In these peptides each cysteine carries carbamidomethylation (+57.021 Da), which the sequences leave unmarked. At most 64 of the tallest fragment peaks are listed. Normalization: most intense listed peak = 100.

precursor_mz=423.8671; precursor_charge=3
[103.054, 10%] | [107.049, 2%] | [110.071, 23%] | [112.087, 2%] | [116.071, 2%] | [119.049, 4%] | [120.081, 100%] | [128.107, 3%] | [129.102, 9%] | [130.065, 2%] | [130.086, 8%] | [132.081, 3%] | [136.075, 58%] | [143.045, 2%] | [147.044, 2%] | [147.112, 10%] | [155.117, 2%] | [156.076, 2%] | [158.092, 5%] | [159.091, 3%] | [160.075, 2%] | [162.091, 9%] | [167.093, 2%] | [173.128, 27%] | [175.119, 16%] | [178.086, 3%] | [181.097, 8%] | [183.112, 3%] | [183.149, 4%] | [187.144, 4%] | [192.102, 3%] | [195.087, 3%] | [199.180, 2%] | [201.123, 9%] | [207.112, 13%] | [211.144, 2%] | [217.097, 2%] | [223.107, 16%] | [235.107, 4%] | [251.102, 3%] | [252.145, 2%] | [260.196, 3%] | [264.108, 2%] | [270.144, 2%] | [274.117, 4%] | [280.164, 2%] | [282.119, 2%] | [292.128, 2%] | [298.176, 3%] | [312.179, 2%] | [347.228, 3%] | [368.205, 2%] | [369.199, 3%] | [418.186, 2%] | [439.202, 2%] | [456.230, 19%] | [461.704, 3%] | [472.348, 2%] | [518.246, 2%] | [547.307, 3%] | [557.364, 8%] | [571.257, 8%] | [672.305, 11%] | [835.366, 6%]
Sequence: FSLSYTDSGHR (99%)
PTMs: none
Formula: C55H80N16O19
Theoretical neutral mass: 1268.5786 Da
Share of listed intensity explained: 71%
Protein match: BMA-LMN-1, isoform c (Bma-lmn-1, A0A1I9G628)
Protein positions: 429-439
Taxon: Brugia malayi
Observed mass: 1268.579 Da
Stretches of unproven order: F1-S2
What each peak is: 120.081 [imm(F)], 136.075 [imm(Y)], 173.128 [internal SL-CO], 110.071 [imm(H)], 456.230 [y4], 223.107 [internal SY-CO], 175.119 [y1], 207.112 [a2], 672.305 [y6], 201.123 [internal SL], 571.257 [y5], 835.366 [y7], 158.092 [y1-NH3], 235.107 [b2], 195.087 [internal GH], 369.199 [y3], 461.704 [y8++], 251.102 [internal SY], 183.112 [internal SL-H2O], 418.186 [y7++], 217.097 [b2-H2O], 112.087 [imm(R-NH3)], 439.202 [y4-NH3], 282.119 [internal SGH], 312.179 [y2], 264.108 [internal SGH-H2O], 167.093 [internal GH-CO], 518.246 [y9++]

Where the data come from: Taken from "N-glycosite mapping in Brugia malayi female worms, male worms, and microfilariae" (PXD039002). The material is from Brugia malayi. Experimental condition: material: microfilariae; time: microfilariae; treatment: PNGase F deglycosylation in 18O water; extract: total tryptic peptides (no enrichment). Cleaved with trypsin. Instrument used: Q Exactive. Fragmentation used: HCD.